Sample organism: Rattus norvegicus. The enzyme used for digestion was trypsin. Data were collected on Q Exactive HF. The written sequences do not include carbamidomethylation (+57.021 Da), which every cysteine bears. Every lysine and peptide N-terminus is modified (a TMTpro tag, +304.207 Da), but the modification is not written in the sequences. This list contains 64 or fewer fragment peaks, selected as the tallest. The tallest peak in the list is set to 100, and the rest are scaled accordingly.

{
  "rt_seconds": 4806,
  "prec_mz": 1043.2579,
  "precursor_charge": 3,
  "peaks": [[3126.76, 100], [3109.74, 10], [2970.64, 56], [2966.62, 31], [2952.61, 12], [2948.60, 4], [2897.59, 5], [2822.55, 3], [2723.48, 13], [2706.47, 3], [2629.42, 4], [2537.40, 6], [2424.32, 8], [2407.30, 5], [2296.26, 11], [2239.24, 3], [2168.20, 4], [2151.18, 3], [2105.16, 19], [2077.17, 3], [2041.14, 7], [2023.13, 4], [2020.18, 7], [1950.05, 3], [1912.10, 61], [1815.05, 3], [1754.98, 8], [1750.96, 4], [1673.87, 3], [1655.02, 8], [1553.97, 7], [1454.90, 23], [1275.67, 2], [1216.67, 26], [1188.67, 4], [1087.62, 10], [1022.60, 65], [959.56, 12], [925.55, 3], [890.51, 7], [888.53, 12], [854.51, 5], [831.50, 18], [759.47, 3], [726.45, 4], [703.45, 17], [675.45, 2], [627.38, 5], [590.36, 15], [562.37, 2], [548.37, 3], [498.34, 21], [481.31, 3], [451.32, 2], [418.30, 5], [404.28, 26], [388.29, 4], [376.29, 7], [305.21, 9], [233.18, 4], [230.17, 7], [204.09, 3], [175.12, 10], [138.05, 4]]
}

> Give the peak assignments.
m/z 175.12: y1
m/z 498.34: y4
m/z 627.38: y5
m/z 726.45: y6
m/z 854.51: y7
m/z 925.55: y8
m/z 1022.60: y9
m/z 1454.90: y10
m/z 1553.97: y11
m/z 1655.02: y12
m/z 1815.05: y13
m/z 1912.10: y14
m/z 2041.14: y15
m/z 404.28: b1
m/z 590.36: b2
m/z 703.45: b3
m/z 831.50: b4
m/z 888.53: b5
m/z 959.56: b6
m/z 1087.62: b7
m/z 1216.67: b8
m/z 1673.87: b12
m/z 481.31: y4-17
m/z 2023.13: y15-18
m/z 2151.18: y16-18
m/z 2407.30: y19-18
m/z 2706.47: y21-18
m/z 2822.55: b20-18
m/z 376.29: a1
m/z 562.37: a2
m/z 675.45: a3
m/z 1188.67: a8
m/z 890.51: int PCTVK
m/z 305.21: cleaved tag

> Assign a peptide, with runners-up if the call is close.
- VWLQGAQEPCTVKPAQVEPLLR: 99%

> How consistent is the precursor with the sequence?
theoretical_mz=1043.2576; error=+0.3 ppm.

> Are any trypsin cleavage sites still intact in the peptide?
No missed sites.

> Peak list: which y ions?
y1, y4, y5, y6, y7, y8, y9, y10, y11, y12, y13, y14 and y15.

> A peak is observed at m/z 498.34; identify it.
Ion y4 is the peak at m/z 498.34: the last 4 residues (PLLR), charge 1+.